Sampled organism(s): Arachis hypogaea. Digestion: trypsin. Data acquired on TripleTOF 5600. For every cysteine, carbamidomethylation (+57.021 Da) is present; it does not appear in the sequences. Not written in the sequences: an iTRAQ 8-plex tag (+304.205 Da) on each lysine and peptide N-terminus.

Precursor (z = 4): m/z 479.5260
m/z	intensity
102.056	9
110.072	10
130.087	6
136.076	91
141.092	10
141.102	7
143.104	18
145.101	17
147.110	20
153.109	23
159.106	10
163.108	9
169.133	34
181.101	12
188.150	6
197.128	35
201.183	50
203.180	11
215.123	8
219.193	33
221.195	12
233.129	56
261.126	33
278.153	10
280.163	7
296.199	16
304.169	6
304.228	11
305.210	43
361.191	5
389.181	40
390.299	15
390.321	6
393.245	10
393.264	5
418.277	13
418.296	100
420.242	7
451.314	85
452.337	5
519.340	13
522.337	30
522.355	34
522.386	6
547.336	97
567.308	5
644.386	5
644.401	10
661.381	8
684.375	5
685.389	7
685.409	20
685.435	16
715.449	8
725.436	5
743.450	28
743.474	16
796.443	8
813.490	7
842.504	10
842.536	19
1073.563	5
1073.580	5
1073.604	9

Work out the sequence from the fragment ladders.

The precursor has m/z 479.5260 and charge 4+, which gives a neutral mass of 1914.075 Da.

The y series goes from the C-terminus, and its starting value is water plus a proton (19.018):
y1 451.314: +432.296 = K(+304.21)
y2 522.355: +71.041 = A
y3 685.409: +163.054 = Y
y(n) 1073.604: +388.195 = an unassigned stretch
From: last y ion; to: whole peptide (MH+); difference: 841.48 = an unassigned stretch

Reading from the N-terminal end, the b series starts at a proton (1.007):
b1 418.296: +417.289 = L/I with the terminal +304.21
b2 547.336: +129.040 = E
b3 644.386: +97.050 = P
b4 743.450: +99.064 = V
b5 842.536: +99.086 = V

Result: LEPVV[gap 388.195]YAK, incomplete where a mass is shown. Leu and Ile weigh the same, so both are written L.

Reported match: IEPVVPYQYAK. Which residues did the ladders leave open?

PYQ accounts for the 388.195 gap (calc. 388.175).
Whole peptide: calculated 1914.108 Da, measured 1914.075.

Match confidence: 0.99
Fragment annotation: 451.31 = y1 | 522.36 = y2 | 685.41 = y3 | 813.49 = y4 | 1073.60 = y6 | 418.30 = b1 | 547.34 = b2 | 644.39 = b3 | 743.45 = b4 | 842.54 = b5 | 796.44 = y4-NH3 | 725.44 = b4-H2O | 390.30 = a1 | 519.34 = a2 | 169.13 = internal-PV-CO | 197.13 = internal-PV | 389.18 = internal-PYQ | 393.25 = internal-PVVP | 102.06 = immonium E | 136.08 = immonium Y | 305.21 = cleaved tag